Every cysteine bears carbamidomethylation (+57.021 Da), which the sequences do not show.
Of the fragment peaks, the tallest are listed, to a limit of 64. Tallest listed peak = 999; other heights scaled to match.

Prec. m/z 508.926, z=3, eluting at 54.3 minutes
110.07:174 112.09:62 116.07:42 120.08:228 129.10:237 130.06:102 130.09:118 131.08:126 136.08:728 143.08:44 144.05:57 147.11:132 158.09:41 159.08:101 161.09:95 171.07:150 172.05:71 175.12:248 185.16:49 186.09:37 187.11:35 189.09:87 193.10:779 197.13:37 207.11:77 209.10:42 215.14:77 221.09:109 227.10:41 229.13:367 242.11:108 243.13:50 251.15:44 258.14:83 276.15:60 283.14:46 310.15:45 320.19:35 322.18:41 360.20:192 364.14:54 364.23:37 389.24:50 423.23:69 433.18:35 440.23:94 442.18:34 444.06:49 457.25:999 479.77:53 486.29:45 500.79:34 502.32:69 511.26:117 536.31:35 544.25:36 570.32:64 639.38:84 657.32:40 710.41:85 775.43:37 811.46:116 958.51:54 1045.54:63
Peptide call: GYTSASFTAHLLEK (confidence 0.99)
Mods: none; Share of listed intensity explained: 45%; Protein: Aminotransferase (dapL, A0A0K2G7A0); Position in protein: 336-349; Protein's organism: Nitrospira moscoviensis; Measured neutral mass: 1523.756 Da
Assigned peaks:
- 110.07: imm(H)
- 120.08: imm(F)
- 129.10: y1-H2O+
- 130.06: y2-NH3++
- 130.09: y1-NH3+
- 136.08: imm(Y)
- 147.11: y1+
- 193.10: a2+
- 221.09: b2+
- 258.14: y2-H2O+
- 276.15: y2+
- 310.15: int. TAH
- 320.19: y5++
- 322.18: int. AHL
- 364.23: int. HLL
- 389.24: y3+
- 423.23: int. TAHL
- 479.77: y8++
- 502.32: y4+
- 639.38: y5+
- 710.41: y6+
- 811.46: y7+

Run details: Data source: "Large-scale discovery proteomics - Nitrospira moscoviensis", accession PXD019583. Taxonomy: Nitrospira moscoviensis. Recorded for this sample: run type: fraction series; strain: M-1; genome: NZ_CP011801.1; material: cells; medium: NOB mineral salts medium with nitrite; setting: membrane bioreactor, steady state; extract: soluble protein fraction, high pH reversed-phase fractionated; fraction: high pH fraction 4. Proteins were subjected to digestion with trypsin. Measured on Q Exactive.